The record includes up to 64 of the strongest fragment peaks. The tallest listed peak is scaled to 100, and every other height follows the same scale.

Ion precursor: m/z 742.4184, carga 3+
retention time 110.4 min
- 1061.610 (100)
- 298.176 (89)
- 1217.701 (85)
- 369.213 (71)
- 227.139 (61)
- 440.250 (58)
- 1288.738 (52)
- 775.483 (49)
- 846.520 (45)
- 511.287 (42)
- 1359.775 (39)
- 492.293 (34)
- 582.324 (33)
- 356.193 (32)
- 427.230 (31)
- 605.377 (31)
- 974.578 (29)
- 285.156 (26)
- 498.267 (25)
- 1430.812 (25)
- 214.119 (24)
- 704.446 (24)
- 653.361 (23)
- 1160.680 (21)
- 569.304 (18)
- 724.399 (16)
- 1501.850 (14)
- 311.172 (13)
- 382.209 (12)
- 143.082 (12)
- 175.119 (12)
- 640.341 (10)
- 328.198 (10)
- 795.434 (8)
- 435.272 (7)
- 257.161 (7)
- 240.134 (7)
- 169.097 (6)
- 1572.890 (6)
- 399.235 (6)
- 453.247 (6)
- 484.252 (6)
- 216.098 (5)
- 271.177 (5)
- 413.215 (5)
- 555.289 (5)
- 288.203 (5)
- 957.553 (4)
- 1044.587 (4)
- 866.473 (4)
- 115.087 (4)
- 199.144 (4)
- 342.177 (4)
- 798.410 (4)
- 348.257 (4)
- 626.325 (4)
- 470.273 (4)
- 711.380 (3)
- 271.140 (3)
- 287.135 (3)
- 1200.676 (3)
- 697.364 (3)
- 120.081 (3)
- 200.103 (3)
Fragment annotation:
175.119,y1
288.203,y2
435.272,y3
492.293,y4
605.377,y5
704.446,y6
775.483,y7
846.520,y8
974.578,y9
1061.610,y10
1160.680,y11
1217.701,y12
1288.738,y13
1359.775,y14
1430.812,y15
1501.850,y16
1572.890,y17
227.139,b2
298.176,b3
369.213,b4
440.250,b5
511.287,b6
582.324,b7
653.361,b8
724.399,b9
795.434,b10
866.473,b11
271.177,y2-NH3
957.553,y9-NH3
1044.587,y10-NH3
1200.676,y12-NH3
199.144,a2
115.087,int. AA-CO
143.082,int. AA
200.103,int. QA
214.119,int. AAA
216.098,int. SQ
271.140,int. QAA
285.156,int. AAAA
287.135,int. SQA
120.081,imm. F
Proposed sequence: [Acetyl]-ALAAAAAAAAAAAGVSQAAVLGFLR
Conf.: almost certain
Alternatives: none close
Modified residues: acetylation on the N-terminus | Monoisotopic mass: 2224.2328 Da | Precursor mass error: +0.3 ppm | Bonds covered: 23 of 24 | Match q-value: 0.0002 | Order not fixed by the main ion series: A1-L2

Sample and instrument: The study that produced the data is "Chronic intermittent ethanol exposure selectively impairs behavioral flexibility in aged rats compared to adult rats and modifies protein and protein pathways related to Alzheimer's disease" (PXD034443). The biological material was derived from Rattus norvegicus. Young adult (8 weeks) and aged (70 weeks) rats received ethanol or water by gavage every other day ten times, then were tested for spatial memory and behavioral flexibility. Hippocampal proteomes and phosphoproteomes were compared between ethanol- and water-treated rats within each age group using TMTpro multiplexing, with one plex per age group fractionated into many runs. Sample details: material: hippocampus; time: young adult (8 weeks old at start); tmt mix: ethanol gavage and water gavage rats; fraction: 10. Proteins were digested with trypsin. The instrument used was Q Exactive HF.